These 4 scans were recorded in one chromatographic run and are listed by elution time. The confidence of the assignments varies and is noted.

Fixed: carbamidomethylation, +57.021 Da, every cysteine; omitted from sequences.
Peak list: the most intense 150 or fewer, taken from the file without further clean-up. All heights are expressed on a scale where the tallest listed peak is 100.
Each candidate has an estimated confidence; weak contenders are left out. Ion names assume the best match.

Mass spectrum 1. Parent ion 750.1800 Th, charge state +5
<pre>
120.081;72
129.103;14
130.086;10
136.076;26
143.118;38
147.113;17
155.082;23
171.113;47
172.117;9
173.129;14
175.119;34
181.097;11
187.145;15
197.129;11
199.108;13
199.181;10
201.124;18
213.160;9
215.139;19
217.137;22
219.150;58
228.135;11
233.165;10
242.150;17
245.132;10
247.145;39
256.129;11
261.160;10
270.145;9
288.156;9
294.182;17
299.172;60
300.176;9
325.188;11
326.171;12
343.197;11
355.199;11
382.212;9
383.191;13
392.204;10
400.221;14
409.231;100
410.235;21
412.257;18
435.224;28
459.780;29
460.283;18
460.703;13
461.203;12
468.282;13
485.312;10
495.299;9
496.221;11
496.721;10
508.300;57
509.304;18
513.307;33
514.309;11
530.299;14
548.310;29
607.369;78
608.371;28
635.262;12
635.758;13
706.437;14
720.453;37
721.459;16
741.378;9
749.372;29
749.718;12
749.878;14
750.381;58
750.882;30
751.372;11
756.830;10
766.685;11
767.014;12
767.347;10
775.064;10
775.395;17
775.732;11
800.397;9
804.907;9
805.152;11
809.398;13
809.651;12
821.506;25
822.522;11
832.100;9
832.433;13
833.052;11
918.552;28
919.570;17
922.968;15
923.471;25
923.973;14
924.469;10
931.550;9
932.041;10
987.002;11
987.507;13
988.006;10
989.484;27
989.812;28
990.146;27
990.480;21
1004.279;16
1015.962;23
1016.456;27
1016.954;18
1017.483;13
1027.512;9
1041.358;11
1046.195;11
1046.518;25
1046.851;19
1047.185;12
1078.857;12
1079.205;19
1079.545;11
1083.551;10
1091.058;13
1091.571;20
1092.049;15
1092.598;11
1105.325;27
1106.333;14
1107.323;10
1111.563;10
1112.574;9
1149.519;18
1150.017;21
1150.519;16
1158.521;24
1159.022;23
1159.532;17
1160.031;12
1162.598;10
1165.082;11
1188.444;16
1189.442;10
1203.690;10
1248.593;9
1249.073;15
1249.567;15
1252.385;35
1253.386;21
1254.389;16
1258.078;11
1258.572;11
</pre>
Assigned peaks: [(175.119, "y1 +R"), (409.231, "y3 +PH"), (508.300, "y4 +V"), (607.369, "y5 +V"), (720.453, "y6 +L"), (821.506, "y7 +T"), (918.552, "y8 +P"), (459.780, "y8(2+)"), (1203.690, "y11 +PST"), (1091.058, "y19(2+)"), (989.484, "y26(3+)"), (1046.195, "y28(3+) +GI"), (171.113, "b2 +GL"), (299.172, "b3 +Q"), (412.257, "b4 +L"), (513.307, "b5 +T"), (392.204, "y3-NH3"), (495.299, "b5-H2O"), (143.118, "a2"), (485.312, "a5"), (228.135, "int GIG"), (256.129, "int TPG"), (325.188, "int PGIG"), (343.197, "int QLT"), (382.212, "int PGIGG"), (383.191, "int PSTP"), (120.081, "F immonium"), (172.117, "b2+i"), (300.176, "b3+i"), (410.235, "y3+i"), (460.283, "y8(2+)+i"), (509.304, "y4+i"), (514.309, "b5+i"), (608.371, "y5+i"), (721.459, "y6+i"), (989.812, "y26(3+)+i"), (990.146, "y26(3+)+2i"), (990.480, "y26(3+)+3i")]
Possible identities:
1. GLQLTPGIGGMQQHFFDDEDRTVPSTPTLVVPHR as its M+1 isotope 85%
Molecular formula: C165H257N47O51S
Matched intensity: 37%
Source protein: Nucleoprotein TPR (TPR, P12270)
Location: 2112-2145
Organism: Homo sapiens
Measured neutral mass: 3745.864 Da (M+1 peak)

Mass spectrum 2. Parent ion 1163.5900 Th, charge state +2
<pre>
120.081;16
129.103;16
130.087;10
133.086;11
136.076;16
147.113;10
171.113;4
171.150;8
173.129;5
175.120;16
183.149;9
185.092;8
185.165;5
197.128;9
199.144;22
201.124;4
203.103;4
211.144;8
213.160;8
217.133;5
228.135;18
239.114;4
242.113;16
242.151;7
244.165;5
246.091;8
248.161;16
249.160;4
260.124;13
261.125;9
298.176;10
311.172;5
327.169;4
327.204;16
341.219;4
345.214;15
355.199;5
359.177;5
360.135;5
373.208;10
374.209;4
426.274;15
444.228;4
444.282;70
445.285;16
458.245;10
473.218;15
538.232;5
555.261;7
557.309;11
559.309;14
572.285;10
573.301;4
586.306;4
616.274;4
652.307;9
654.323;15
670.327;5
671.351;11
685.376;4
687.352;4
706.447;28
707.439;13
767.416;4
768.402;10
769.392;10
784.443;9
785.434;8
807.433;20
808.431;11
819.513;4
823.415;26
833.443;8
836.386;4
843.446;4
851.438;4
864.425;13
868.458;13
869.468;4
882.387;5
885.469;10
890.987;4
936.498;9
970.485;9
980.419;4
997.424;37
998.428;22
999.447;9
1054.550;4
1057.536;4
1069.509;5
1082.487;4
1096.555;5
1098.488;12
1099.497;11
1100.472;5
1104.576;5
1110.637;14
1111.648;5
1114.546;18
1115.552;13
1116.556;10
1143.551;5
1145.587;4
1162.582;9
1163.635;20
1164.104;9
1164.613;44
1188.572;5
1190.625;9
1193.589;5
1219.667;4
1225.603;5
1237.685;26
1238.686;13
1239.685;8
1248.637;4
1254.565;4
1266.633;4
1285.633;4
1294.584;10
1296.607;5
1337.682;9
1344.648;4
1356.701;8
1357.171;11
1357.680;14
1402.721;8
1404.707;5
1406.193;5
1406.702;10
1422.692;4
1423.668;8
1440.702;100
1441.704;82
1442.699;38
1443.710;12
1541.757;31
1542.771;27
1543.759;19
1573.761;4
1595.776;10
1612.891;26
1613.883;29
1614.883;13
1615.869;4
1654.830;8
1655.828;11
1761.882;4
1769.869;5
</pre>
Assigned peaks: [(147.113, "y1 +K"), (248.161, "y2 +T"), (444.282, "y4 +PV"), (559.309, "y5 +D"), (807.433, "y7 +TF"), (970.485, "y8 +Y"), (1057.536, "y9 +S"), (1114.546, "y10 +G"), (1440.702, "y13 +PTQ"), (1541.757, "y14 +T"), (1654.830, "y15 +L"), (199.144, "b2 +VV"), (426.274, "b4 +LN"), (557.309, "b5 +M"), (671.351, "b6 +N"), (784.443, "b7 +L"), (885.469, "b8 +T"), (129.103, "y1-H2O"), (130.087, "y1-NH3"), (1422.692, "y13-H2O"), (1423.668, "y13-NH3"), (1104.576, "y20-H2O(2+)"), (654.323, "b6-NH3"), (767.416, "b7-NH3"), (868.458, "b8-NH3"), (1337.682, "b13-H2O"), (171.150, "a2"), (298.176, "int PVT"), (327.169, "int PTQ"), (327.204, "int VLN"), (359.177, "int LNM"), (360.135, "int NMN"), (458.245, "int VLNM"), (473.218, "int LNMN"), (120.081, "F immonium"), (136.076, "Y immonium"), (445.285, "y4+i"), (808.431, "y7+i"), (869.468, "b8-NH3+i"), (1115.552, "y10+i"), (1116.556, "y10+2i"), (1441.704, "y13+i"), (1442.699, "y13+2i"), (1443.710, "y13+3i"), (1542.771, "y14+i"), (1655.828, "y15+i")]
Possible identities:
1. VVLNMNLTPTQGSYTFDPVTK as its M+1 isotope 70%
2. VVLNMN(+0.98)LTPTQGSYTFDPVTK 20%
Either deamidation, or the instrument picked a heavier isotope.
Source protein: AP-3 complex subunit mu-1 (AP3M1, Q9Y2T2)
Location: 317-337
Organism: Homo sapiens
Measured neutral mass: 2325.165 Da (M+1 peak)

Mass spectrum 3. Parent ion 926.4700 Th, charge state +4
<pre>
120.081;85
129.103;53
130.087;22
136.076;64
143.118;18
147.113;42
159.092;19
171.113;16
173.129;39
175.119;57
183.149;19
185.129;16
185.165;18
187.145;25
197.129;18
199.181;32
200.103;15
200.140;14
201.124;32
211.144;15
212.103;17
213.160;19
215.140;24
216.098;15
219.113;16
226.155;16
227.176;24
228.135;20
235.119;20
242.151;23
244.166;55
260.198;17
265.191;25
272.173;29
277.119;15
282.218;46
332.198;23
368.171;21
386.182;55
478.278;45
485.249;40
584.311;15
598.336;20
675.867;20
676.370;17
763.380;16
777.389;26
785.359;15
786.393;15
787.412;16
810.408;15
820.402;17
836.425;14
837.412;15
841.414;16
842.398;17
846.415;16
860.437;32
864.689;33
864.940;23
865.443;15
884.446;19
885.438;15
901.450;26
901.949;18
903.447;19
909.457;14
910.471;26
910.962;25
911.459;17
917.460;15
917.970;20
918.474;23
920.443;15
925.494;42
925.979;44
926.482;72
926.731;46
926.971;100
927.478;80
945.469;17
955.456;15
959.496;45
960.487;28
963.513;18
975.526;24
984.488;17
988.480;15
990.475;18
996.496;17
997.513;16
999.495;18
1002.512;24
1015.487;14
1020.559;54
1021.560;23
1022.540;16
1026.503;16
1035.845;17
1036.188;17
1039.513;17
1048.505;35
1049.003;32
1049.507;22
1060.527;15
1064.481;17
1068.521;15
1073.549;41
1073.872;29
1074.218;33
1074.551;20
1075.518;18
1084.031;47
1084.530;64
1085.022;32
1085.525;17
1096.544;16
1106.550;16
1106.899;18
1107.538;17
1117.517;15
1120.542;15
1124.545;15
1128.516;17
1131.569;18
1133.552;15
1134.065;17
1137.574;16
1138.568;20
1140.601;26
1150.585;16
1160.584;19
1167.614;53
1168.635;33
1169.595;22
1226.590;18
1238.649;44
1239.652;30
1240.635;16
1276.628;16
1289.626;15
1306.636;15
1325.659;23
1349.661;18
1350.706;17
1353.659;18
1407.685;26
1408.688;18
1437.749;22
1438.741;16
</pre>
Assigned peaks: [(147.113, "y1 +K"), (244.166, "y2 +P"), (478.278, "y4 +PH"), (963.513, "y8"), (1020.559, "y9 +G"), (1167.614, "y10 +F"), (584.311, "y10(2+)"), (1238.649, "y11 +A"), (1437.749, "y13 +AQ"), (1276.628, "y23(2+)"), (1353.659, "y25(2+) +GP"), (1035.845, "y30(3+)"), (1073.549, "y31(3+) +L"), (1106.550, "y32(3+) +V"), (386.182, "b3 +FTH"), (485.249, "b4 +V"), (598.336, "b5 +L"), (1048.505, "b20(2+)"), (1084.031, "b21(2+) +A"), (1133.552, "b22(2+) +V"), (129.103, "y1-H2O"), (130.087, "y1-NH3"), (226.155, "y2-H2O"), (1150.585, "y10-NH3"), (860.437, "y16-NH3(2+)"), (984.488, "y18-NH3(2+)"), (368.171, "b3-H2O"), (901.450, "b18-H2O(2+)"), (1039.513, "b20-H2O(2+)"), (1124.545, "b22-H2O(2+)"), (228.135, "int GGI"), (242.151, "int AVA"), (120.081, "F immonium"), (901.949, "b18-H2O(2+)+i"), (1021.560, "y9+i"), (1036.188, "y30(3+)+i"), (1049.003, "b20(2+)+i"), (1049.507, "b20(2+)+2i"), (1084.530, "b21(2+)+i"), (1085.022, "b21(2+)+2i"), (1085.525, "b21(2+)+3i"), (1239.652, "y11+i"), (1438.741, "y13+i")]
Possible identities:
1. FTHVLTAGGIGPTHDDVTFEAVAQAFGDELKPHPK 99%
Molecular formula: C168H252N44O51
Matched intensity: 34%
Source protein: FAD synthase (FLAD1, Q8NFF5)
Location: 170-204
Organism: Homo sapiens
Measured neutral mass: 3701.851 Da

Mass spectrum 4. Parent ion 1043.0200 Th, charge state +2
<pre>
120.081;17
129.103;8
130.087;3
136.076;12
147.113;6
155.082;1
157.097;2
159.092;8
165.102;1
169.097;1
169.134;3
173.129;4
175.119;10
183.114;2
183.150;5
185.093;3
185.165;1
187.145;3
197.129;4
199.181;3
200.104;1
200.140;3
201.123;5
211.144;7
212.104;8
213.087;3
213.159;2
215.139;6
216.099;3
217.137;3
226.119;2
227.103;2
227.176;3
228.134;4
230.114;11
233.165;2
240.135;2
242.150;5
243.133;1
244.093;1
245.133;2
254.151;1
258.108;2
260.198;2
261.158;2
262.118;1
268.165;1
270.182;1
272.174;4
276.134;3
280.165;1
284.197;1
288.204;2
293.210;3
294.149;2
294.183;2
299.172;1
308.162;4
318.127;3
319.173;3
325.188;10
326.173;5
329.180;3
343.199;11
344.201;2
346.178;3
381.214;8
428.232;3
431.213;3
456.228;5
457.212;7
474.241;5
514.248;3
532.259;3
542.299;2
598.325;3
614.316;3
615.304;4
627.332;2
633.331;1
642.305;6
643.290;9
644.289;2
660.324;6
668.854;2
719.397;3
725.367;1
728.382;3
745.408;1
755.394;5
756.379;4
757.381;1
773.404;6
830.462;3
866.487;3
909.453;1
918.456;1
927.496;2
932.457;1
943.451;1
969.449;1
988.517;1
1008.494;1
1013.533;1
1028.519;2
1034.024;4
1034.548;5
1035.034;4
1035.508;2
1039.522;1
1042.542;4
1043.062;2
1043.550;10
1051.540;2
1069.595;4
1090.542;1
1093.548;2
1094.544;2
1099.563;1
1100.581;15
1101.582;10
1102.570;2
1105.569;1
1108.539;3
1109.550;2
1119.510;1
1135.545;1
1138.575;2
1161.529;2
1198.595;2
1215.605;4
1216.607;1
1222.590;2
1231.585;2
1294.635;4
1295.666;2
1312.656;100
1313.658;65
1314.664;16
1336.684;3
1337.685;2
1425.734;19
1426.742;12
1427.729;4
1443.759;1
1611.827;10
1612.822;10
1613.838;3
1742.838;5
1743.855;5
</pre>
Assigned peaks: [(175.119, "y1 +R"), (319.173, "y3 +SG"), (719.397, "y7"), (866.487, "y8 +F"), (1013.533, "y9 +F"), (1100.581, "y10 +S"), (1215.605, "y11 +D"), (1312.656, "y12 +P"), (1425.734, "y13 +I"), (1611.827, "y14 +W"), (1742.838, "y15 +M"), (230.114, "b2 +QT"), (343.199, "b3 +L"), (474.241, "b4 +M"), (660.324, "b5 +W"), (773.404, "b6 +I"), (1198.595, "y11-NH3"), (1294.635, "y12-H2O"), (212.104, "b2-H2O"), (213.087, "b2-NH3"), (325.188, "b3-H2O"), (326.173, "b3-NH3"), (456.228, "b4-H2O"), (457.212, "b4-NH3"), (642.305, "b5-H2O"), (643.290, "b5-NH3"), (755.394, "b6-H2O"), (756.379, "b6-NH3"), (745.408, "a6"), (1034.024, "precursor-H2O(2+)"), (173.129, "int SL-CO"), (183.114, "int SL-H2O"), (183.150, "int IP-CO"), (187.145, "int TL-CO"), (197.129, "int TL-H2O"), (199.181, "int LL-CO"), (201.123, "int SL"), (211.144, "int IP"), (215.139, "int TL"), (217.137, "int LM-CO"), (227.176, "int LL"), (245.133, "int LM"), (318.127, "int MW"), (346.178, "int TLM"), (431.213, "int LMW"), (532.259, "int TLMW"), (120.081, "F immonium"), (159.092, "W immonium"), (344.201, "b3+i"), (644.289, "b5-NH3+i"), (757.381, "b6-NH3+i"), (1101.582, "y10+i"), (1216.607, "y11+i"), (1313.658, "y12+i"), (1314.664, "y12+2i"), (1426.742, "y13+i"), (1612.822, "y14+i"), (1613.838, "y14+2i"), (1743.855, "y15+i")]
Possible identities:
1. QTLMWIPDSFFSSLLSGR 90%
Molecular formula: C96H145N23O27S
Matched intensity: 69%
Source protein: BTB/POZ domain-containing protein KCTD3 (KCTD3, Q9Y597)
Location: 34-51
Organism: Homo sapiens
Measured neutral mass: 2084.025 Da

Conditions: The biological source of the sample is Homo sapiens. Experimental condition: run type: fraction series; strain: HEK293; material: cells; dose: 250 µg peptide; fraction: 04. The peptides result from digestion with trypsin. Method used for fragmentation: HCD.